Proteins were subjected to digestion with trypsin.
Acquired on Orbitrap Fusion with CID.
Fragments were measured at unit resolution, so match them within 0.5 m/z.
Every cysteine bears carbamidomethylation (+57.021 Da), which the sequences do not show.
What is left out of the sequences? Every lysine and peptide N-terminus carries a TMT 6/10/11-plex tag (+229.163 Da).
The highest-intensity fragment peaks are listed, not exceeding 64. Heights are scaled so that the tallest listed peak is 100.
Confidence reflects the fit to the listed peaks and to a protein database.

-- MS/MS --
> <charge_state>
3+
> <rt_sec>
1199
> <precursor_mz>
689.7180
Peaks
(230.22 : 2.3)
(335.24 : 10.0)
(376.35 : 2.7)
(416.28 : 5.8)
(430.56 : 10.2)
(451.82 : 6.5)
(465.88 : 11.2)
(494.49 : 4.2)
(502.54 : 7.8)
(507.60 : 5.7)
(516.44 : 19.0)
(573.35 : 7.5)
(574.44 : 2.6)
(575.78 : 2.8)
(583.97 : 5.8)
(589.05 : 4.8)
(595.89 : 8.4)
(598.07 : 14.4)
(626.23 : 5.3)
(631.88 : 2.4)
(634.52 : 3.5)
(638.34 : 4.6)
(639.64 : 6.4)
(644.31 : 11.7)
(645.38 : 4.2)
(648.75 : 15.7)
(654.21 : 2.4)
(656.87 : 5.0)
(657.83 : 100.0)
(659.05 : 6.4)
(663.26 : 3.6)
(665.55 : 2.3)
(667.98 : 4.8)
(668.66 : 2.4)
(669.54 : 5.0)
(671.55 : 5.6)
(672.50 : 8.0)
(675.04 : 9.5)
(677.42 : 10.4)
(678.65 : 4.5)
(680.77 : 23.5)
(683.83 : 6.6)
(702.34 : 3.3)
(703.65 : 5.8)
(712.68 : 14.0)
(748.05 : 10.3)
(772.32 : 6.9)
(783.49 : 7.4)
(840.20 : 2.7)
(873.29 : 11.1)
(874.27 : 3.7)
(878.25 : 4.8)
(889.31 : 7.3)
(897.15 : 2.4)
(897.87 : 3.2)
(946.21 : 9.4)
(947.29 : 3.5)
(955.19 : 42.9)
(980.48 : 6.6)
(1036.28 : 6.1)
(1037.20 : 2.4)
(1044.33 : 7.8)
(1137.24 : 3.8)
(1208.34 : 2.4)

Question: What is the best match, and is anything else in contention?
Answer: KGSQATYTQAANNVR (0.99)

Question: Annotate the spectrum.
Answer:
516.44  b6^2
648.75  b8^2
598.07  b7^2
712.68  b9^2 or y13^2
644.31  y6 or b2
465.88  b5^2
873.29  y8
748.05  b10^2
430.56  b4^2
595.89  y11-H2O^2
573.35  y5
783.49  b11^2
772.32  y7
874.27  y8 M+1
574.44  y5 M+1